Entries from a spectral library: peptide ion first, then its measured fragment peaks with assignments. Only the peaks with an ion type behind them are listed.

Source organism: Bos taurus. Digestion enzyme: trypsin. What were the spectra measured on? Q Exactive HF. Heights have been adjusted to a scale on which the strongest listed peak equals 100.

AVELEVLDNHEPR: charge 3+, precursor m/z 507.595
```
	mass=143.118, height=100 [a2]
	mass=171.113, height=43 [b2]
	mass=175.119, height=9 [y1]
	mass=201.123, height=12 [int VE-CO]
	mass=215.139, height=22 [int EL-CO]
	mass=225.123, height=11 [int EL-H2O]
	mass=229.117, height=9 [int VE]
	mass=243.134, height=18 [int EL]
	mass=272.172, height=43 [y2]
	mass=300.156, height=8 [b3]
	mass=318.146, height=3 [y5-NH3++]
	mass=326.663, height=3 [y5++]
	mass=342.203, height=3 [int VEL]
	mass=354.165, height=10 [int ELE-H2O]
	mass=372.177, height=10 [int ELE]
	mass=384.174, height=7 [y6++]
	mass=401.213, height=6 [y3]
	mass=440.717, height=12 [y7++]
	mass=471.244, height=4 [int VELE]
	mass=538.273, height=7 [y4]
	mass=545.765, height=13 [y9-H2O++]
	mass=554.772, height=14 [y9++]
	mass=611.312, height=17 [y10++]
	mass=652.314, height=16 [y5]
	mass=666.829, height=12 [y11-H2O++]
	mass=675.834, height=19 [y11++]
	mass=767.343, height=20 [y6]
	mass=863.407, height=2 [y7-NH3]
	mass=880.425, height=27 [y7]
	mass=979.494, height=13 [y8]
	mass=1108.529, height=7 [y9]
```
Certainty: 99%

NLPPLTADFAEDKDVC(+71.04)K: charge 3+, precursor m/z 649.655
```
	mass=147.113, height=24 [y1]
	mass=200.139, height=92 [a2]
	mass=228.134, height=24 [b2]
	mass=321.158, height=28 [y2]
	mass=389.690, height=11 [y6++]
	mass=420.224, height=13 [y3]
	mass=535.259, height=12 [y4]
	mass=541.595, height=10 [y14+++]
	mass=541.929, height=15 [y14+++ iso1]
	mass=573.946, height=100 [y15+++]
	mass=595.304, height=17 [int PPLTAD]
	mass=706.824, height=13 [y12++]
	mass=707.329, height=13 [y12++ iso1]
	mass=763.366, height=12 [y13++]
	mass=778.375, height=10 [y6]
	mass=811.884, height=38 [y14++]
	mass=851.418, height=10 [y15-H2O++]
	mass=860.412, height=92 [y15++]
```
Certainty: 99%

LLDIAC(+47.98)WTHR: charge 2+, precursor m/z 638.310
```
	mass=110.071, height=6 [imm H]
	mass=175.119, height=46 [y1]
	mass=185.128, height=6 [int IA]
	mass=199.180, height=95 [a2]
	mass=201.123, height=27 [int LD-CO]
	mass=227.175, height=57 [b2]
	mass=229.118, height=22 [int LD]
	mass=300.154, height=15 [int DIA]
	mass=312.177, height=35 [y2]
	mass=342.202, height=69 [b3]
	mass=413.225, height=100 [y3]
	mass=526.322, height=6 [b5]
	mass=599.304, height=42 [y4]
	mass=750.293, height=33 [y5]
	mass=821.333, height=38 [y6]
	mass=934.423, height=10 [y7]
```
Certainty: 90%

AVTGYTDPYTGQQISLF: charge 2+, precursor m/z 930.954
```
	mass=136.076, height=100 [imm Y]
	mass=143.118, height=59 [a2]
	mass=166.086, height=56 [y1]
	mass=171.113, height=49 [b2]
	mass=272.165, height=42 [b3]
	mass=279.171, height=56 [y2]
	mass=311.173, height=60 [b4-H2O]
	mass=423.187, height=58 [int TGYT]
	mass=464.252, height=36 [a5]
	mass=492.243, height=41 [b5]
	mass=575.275, height=41 [b6-H2O]
	mass=708.322, height=76 [b7]
	mass=968.437, height=57 [b9]
	mass=1069.497, height=53 [b10]
	mass=1382.636, height=72 [b13]
```
Certainty: 99%